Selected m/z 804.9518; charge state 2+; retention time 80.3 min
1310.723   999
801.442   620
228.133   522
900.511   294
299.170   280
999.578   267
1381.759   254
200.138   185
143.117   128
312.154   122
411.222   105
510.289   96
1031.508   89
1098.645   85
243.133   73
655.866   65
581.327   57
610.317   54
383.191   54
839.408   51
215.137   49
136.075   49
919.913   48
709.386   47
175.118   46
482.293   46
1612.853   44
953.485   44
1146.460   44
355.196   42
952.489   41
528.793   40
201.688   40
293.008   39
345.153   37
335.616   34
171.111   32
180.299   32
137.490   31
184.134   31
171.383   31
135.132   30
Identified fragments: 175.118 [y(1)], 200.138 [a(2)], 215.137 [internal-TL], 228.133 [b(2)], 299.170 [b(3)], 312.154 [internal-PDV], 383.191 [internal-APDV], 411.222 [internal-PDVV], 510.289 [internal-PDVVV], 610.317 [b(6)], 655.866 [y(12)^2+], 709.386 [b(7)], 801.442 [y(7)], 900.511 [y(8)], 999.578 [y(9)], 1098.645 [y(10)], 1310.723 [y(12)], 1381.759 [y(13)]
Proposed peptides:
1) [Carbamidomethyl]-VAAPDVVVPTLDTVR [moderate]
Observed mass: 1607.889 Da

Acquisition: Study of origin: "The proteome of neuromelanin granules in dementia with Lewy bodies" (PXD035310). Sample from Homo sapiens. The proteins had been digested by trypsin. Which instrument and fragmentation? Orbitrap Fusion Lumos and HCD.